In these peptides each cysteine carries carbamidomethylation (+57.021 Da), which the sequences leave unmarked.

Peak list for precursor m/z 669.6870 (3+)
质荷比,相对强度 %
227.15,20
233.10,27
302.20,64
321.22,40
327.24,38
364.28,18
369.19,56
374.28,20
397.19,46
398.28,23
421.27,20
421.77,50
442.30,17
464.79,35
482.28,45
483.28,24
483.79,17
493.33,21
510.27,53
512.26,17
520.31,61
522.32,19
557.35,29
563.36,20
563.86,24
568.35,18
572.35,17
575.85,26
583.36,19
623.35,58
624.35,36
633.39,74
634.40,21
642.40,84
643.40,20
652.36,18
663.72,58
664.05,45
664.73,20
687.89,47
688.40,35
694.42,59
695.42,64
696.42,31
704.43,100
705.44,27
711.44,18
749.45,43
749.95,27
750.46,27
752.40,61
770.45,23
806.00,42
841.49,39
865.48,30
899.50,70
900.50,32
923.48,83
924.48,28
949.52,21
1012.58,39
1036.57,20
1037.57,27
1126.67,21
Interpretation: SGDHIIELTLSHAIAQSSK
Posterior probability: 99%
Molecular formula: C86H143N25O30; Precursor mass error: -2.0 ppm; Share of listed intensity explained: 38%; Bond coverage: 12 of 18; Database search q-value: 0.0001; From protein: Sporulation protein RMD8 (RMD8, P43620); Precursor neutral mass: 2006.039 Da
Peaks accounted for:
y3 321.22
b4 397.19
y8++ 421.27
y9++ 464.79
b9++ 483.79
b5 510.27
y5 520.31
b6 623.35
y6 633.39
y6 M+1 634.40
b12++ 652.36
p-H2O+++ 663.72
b13++ 687.89
y7 704.43
y7 M+1 705.44
y14++ 749.45
b7 752.40
y15++ 806.00
y8 841.49
b8 865.48

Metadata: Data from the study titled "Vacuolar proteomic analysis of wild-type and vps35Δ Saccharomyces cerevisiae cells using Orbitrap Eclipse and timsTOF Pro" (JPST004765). Biological source: Saccharomyces cerevisiae. Conditions of this sample: strain: BY4741; material: isolated vacuoles; genotype: vps35 deletion; time: stationary phase. The enzyme used for digestion was trypsin. Fragment m/z values are accurate only to about 0.5.